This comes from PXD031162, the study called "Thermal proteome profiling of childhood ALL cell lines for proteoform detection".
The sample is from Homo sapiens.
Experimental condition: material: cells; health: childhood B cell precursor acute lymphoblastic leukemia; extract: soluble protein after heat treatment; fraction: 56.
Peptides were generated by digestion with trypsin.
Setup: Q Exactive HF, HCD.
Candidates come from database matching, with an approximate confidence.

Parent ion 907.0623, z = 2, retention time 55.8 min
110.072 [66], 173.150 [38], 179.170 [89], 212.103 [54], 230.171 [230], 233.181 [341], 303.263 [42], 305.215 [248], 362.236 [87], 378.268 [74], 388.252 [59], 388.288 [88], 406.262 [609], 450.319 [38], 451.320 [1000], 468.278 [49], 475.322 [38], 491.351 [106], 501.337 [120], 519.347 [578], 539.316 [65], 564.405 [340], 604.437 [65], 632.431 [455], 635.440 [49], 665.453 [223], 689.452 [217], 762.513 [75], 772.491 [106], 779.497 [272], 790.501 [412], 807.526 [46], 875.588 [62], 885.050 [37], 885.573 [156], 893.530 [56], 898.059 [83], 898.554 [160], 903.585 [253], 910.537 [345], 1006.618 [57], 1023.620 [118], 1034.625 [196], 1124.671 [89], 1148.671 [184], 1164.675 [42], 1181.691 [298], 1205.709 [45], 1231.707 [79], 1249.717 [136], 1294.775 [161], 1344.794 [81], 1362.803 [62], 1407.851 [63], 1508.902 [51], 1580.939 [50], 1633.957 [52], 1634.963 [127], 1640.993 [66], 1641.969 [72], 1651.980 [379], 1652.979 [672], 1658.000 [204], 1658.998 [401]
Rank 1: (+304.21)-TILGTIMNTIK(+304.21)
Certainty: 99%
Close rivals: none
Mods: a TMTpro tag on the N-terminus and a TMTpro tag on K11; Molecular formula: C69[13C]14H147N15[15N]4O22S; Calculated mass: 1812.1040 Da; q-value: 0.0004; Protein: FK506-binding protein 15 (FKBP15, Q5T1M5); Location: 912-922; Protein's organism: Homo sapiens; Residues the ladder does not order: none
Interpreted peaks: 451.320 [y1 +K(+304.21)]; 564.405 [y2 +I]; 665.453 [y3 +T]; 779.497 [y4 +N]; 910.537 [y5 +M]; 1023.620 [y6 +I]; 1124.671 [y7 +T]; 1181.691 [y8 +G]; 1294.775 [y9 +L]; 1407.851 [y10 +I]; 406.262 [b1 +(+304.21)-T]; 519.347 [b2 +I]; 632.431 [b3 +L]; 689.452 [b4 +G]; 790.501 [b5 +T]; 903.585 [b6 +I]; 1034.625 [b7 +M]; 1148.671 [b8 +N]; 1249.717 [b9 +T]; 1362.803 [b10 +I]; 501.337 [b2-H2O]; 772.491 [b5-H2O]; 885.573 [b6-H2O]; 1231.707 [b9-H2O]; 1344.794 [b10-H2O]; 378.268 [a1]; 491.351 [a2]; 604.437 [a3]; 875.588 [a6]; 898.059 [precursor-H2O(2+)]; 898.554 [precursor-NH3(2+)]; 305.215 [cleaved tag]